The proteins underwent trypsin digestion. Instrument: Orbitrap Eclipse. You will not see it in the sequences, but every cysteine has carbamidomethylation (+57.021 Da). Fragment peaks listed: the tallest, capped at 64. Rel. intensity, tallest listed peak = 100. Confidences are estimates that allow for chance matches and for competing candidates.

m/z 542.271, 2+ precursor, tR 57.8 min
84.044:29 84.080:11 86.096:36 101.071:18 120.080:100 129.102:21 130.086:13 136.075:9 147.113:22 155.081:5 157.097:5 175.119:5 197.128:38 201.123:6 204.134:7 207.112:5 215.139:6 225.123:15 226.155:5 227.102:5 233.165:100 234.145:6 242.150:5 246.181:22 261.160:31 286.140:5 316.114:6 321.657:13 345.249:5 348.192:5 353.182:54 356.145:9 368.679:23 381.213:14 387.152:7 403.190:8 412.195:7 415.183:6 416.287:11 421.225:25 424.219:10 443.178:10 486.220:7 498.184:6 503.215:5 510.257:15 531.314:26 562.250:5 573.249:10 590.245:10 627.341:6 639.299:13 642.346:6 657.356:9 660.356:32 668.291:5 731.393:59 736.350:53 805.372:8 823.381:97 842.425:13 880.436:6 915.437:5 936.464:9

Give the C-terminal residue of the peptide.
Lysine (K)

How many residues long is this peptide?
Number of residues: 9.

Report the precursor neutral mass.
By the relation M = (m/z − 1.00728) × 2, M is 1082.527 Da.

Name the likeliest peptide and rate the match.
FLSPEEFSK 99%

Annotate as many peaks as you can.
84.044 = Imm-E-H2O; 84.080 = Imm-K-NH3; 86.096 = Imm-L/I; 120.080 = Imm-F; 129.102 = y1-H2O; 130.086 = y1-NH3; 147.113 = y1; 201.123 = LS internal; 227.102 = PE internal; 233.165 = a2; 234.145 = y2; 261.160 = b2; 348.192 = b3; 356.145 = PEE internal; 368.679 = y6++; 381.213 = y3; 403.190 = y7-H2O++; 412.195 = y7++; 443.178 = SPEE internal; 503.215 = PEEF internal; 510.257 = y4; 590.245 = PEEFS internal; 639.299 = y5; 736.350 = y6; 805.372 = y7-H2O; 823.381 = y7; 936.464 = y8

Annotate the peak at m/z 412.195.
m/z 412.195: y7++, the last 7 residues (SPEEFSK), charge 2+.